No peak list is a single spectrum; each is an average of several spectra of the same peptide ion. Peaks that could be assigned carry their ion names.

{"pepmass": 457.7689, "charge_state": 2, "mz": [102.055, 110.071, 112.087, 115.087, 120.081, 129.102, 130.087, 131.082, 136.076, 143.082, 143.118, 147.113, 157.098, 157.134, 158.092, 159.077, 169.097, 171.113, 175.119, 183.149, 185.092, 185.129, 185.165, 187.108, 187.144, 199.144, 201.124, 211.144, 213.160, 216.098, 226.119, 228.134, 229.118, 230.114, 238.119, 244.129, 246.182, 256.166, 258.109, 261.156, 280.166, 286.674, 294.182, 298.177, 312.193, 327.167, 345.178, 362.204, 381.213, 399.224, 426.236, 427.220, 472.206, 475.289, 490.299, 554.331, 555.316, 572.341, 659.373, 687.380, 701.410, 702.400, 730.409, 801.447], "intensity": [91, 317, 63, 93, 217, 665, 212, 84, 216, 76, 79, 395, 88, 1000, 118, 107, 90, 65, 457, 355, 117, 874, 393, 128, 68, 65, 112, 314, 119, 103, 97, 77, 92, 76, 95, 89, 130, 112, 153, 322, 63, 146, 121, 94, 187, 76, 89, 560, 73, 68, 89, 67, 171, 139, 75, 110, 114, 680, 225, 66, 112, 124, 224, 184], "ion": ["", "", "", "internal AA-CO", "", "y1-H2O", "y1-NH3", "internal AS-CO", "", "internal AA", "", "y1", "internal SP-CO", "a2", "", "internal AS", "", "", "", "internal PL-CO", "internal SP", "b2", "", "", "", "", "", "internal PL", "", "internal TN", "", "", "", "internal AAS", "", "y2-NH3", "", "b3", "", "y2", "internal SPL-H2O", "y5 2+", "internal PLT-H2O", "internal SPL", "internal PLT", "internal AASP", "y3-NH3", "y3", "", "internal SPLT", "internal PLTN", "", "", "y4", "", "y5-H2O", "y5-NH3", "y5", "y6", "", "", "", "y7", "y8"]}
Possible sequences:
  LAASPLTNK, probability 0.99
Mods: none | Theoretical neutral mass: 913.5233 Da | Intensity explained: 68%

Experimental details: The sample under study is from Escherichia coli. Fragmented using HCD.